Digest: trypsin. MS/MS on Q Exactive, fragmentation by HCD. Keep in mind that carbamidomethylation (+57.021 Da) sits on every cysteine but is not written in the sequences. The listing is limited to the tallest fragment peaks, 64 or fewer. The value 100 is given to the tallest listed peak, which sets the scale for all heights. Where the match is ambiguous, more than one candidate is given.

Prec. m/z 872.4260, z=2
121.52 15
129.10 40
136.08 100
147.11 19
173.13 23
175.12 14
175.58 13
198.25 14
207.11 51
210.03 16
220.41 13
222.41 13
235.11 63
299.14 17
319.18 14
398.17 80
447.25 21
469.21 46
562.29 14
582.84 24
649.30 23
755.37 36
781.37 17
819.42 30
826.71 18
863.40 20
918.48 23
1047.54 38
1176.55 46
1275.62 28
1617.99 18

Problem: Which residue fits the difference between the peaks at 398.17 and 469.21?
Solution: Measured gap 71.04 versus residue mass 71.04: a match to alanine (A).

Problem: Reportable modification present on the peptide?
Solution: None.

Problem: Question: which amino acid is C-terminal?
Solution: The residue is lysine (K).

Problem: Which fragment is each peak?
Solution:
147.11: y1 +K
447.25: y4 +ATQ
562.29: y5 +D
819.42: y7 +KE
918.48: y8 +V
1047.54: y9 +E
1176.55: y10 +E
1275.62: y11 +V
755.37: y13^2 +YA
235.11: b2 +AY
398.17: b3 +Y
469.21: b4 +A
649.30: b11^2
129.10: y1-H2O
207.11: a2
136.08: imm. Y

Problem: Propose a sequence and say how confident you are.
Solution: AYYAVEEVKEDATQK 0.99

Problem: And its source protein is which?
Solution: MPN domain-containing protein (AXG93_2930s1010, A0A176VQB3), residues 144 to 158.